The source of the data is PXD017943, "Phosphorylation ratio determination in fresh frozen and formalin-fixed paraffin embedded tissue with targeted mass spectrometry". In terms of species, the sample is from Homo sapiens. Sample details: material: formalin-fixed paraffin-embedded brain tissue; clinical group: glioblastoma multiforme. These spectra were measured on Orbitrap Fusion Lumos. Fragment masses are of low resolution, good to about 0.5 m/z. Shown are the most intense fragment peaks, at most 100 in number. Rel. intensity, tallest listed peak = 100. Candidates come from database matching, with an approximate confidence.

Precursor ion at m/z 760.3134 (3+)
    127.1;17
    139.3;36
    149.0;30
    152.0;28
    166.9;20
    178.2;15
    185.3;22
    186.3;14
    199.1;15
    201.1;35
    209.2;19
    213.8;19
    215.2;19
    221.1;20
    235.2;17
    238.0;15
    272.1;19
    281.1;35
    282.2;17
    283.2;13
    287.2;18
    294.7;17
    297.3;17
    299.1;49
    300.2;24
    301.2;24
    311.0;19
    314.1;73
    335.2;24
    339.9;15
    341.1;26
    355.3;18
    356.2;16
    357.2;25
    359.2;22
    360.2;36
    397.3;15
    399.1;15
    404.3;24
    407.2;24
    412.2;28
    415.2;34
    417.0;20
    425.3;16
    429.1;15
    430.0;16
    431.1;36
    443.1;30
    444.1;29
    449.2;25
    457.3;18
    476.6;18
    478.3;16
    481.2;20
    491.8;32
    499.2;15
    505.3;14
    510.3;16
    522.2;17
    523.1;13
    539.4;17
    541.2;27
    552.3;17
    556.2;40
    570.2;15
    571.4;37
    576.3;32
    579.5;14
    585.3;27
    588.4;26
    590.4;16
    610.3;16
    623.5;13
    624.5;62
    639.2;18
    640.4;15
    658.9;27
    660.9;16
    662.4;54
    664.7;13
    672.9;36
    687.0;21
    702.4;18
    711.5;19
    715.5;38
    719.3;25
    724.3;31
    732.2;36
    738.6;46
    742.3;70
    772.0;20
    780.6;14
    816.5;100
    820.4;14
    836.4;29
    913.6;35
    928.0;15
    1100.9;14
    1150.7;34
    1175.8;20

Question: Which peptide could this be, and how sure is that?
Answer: S[Phospho]PFEIIS[Phospho]PPAS[Phospho]PPEMVGQR
How sure: 0.99

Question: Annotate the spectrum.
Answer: 816.5 y(7); 314.1 b(3)-H3PO4; 624.5 y(12)-H3PO4 2+ or y(11) 2+; 360.2 y(3); 732.2 b(12) 2+ or b(13)-H3PO4 2+; 913.6 y(8); 576.3 y(10) 2+; 491.8 y(9)-H3PO4 2+; 443.1 b(4)-H3PO4; 836.4 b(7)-H3PO4 or b(14)-H2O 2+; 412.2 b(3); 541.2 b(4); 719.3 y(6); 702.4 y(6)-NH3; 590.4 y(5)